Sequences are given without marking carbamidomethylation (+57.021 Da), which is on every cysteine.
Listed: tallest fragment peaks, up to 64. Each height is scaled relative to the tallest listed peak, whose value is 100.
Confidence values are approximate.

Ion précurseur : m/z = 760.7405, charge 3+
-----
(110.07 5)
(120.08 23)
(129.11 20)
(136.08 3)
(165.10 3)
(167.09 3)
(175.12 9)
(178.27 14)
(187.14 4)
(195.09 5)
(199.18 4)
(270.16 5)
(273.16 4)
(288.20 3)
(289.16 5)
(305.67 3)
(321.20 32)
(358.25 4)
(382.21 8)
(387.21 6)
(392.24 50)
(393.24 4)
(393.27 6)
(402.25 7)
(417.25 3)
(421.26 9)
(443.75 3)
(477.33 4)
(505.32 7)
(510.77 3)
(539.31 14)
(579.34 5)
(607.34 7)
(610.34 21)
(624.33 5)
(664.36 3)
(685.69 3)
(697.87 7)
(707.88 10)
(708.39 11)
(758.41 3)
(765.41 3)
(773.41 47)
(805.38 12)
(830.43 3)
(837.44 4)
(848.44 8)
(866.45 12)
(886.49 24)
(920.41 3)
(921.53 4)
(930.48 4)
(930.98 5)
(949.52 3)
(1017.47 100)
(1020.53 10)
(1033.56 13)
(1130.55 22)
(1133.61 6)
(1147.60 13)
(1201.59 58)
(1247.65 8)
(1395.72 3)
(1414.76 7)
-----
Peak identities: {"773.41": "y(6)", "886.49": "y(7)", "120.08": "F immonium", "610.34": "y(5)", "539.31": "y(4)", "1033.56": "y(8)", "1147.60": "y(9)", "866.45": "b(8)", "708.39": "y(12)^2+i", "707.88": "y(12)^2", "1020.53": "b(10)", "175.12": "y(1)", "421.26": "b(4)", "1247.65": "b(12)", "382.21": "internal PGLN", "848.44": "b(8)-H2O", "607.34": "b(5)", "697.87": "b(13)^2", "1414.76": "y(12)", "402.25": "y(3)", "1133.61": "b(11)", "387.21": "y(6)^2", "624.33": "b(12)^2", "110.07": "H immonium", "930.98": "b(17)-H2O^2", "270.16": "y(4)^2", "289.16": "y(2)", "579.34": "a(5)", "195.09": "internal GH", "199.18": "a(2)", "837.44": "y(15)^2", "930.48": "y(16)^2", "136.08": "Y immonium", "443.75": "y(7)^2", "765.41": "b(7)", "758.41": "y(13)^2", "167.09": "internal GH-CO", "305.67": "y(5)^2", "664.36": "b(6)", "510.77": "b(10)^2"}
Candidate sequences:
* LLGHWGTTPGLNFLYAHLNR (weak, 55%)
* LLGHWGTTPGLNFIYAHLNR (weak, 40%)
Precursor neutral mass: 2279.200 Da

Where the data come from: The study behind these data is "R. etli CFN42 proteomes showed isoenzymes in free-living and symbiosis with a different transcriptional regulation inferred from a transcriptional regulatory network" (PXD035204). Sample species: Rhizobium etli CFN 42. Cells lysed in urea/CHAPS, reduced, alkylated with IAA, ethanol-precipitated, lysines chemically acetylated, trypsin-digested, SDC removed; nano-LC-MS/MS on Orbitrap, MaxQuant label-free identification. Conditions of this sample: strain: CFN42; material: free-living cells; setting: free-living culture; time: 6 h growth; medium: minimal medium with ammonium chloride and succinate. For digestion, trypsin was used. Instrument: LTQ; fragmentation: HCD.